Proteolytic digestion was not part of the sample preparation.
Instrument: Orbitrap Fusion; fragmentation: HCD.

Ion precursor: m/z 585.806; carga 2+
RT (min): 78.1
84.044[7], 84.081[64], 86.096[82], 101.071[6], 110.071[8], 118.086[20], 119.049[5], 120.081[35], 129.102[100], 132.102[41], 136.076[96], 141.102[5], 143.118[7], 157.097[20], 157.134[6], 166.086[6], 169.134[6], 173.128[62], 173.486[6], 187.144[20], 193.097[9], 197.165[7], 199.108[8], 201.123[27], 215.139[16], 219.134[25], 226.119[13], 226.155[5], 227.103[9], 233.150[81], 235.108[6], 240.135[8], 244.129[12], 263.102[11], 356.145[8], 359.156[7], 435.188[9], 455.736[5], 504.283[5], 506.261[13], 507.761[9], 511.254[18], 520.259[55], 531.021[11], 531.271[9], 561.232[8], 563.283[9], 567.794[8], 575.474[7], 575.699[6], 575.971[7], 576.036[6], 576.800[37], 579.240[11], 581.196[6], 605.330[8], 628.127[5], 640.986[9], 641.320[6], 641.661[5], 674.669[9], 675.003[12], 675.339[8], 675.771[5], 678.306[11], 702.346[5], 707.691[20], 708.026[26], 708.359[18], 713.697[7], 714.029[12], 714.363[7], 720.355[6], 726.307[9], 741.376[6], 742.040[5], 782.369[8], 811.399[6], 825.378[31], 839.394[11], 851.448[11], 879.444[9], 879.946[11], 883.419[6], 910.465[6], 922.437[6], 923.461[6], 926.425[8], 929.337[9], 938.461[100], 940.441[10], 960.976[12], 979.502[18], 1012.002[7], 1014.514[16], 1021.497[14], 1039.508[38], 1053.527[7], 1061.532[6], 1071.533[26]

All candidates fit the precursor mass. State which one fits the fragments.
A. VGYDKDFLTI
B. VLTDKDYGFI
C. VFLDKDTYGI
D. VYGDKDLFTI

Answer A: VGYDKDFLTI.

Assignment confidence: near certain
Matched peaks: {"938.46": "b(8)", "129.10": "a(2)", "136.08": "imm(Y)", "86.10": "imm(L/I)", "233.15": "y(2)", "84.08": "imm(K-NH3)", "520.26": "b(9)²⁺", "132.10": "y(1)", "1039.51": "b(9)", "576.80": "parent-H2O²⁺", "120.08": "imm(F)", "825.38": "b(7)", "1071.53": "y(9)", "157.10": "b(2)", "511.25": "b(9)-H2O²⁺", "1014.51": "y(8)", "215.14": "y(2)-H2O", "1021.50": "b(9)-H2O", "244.13": "internal-DK", "263.10": "internal-DF", "851.45": "y(7)", "678.31": "b(6)", "507.76": "y(8)²⁺", "435.19": "b(4)", "563.28": "b(5)", "1053.53": "y(9)-H2O", "359.16": "internal-DKD", "235.11": "internal-DF-CO", "910.47": "a(8)", "504.28": "internal-KDFL"}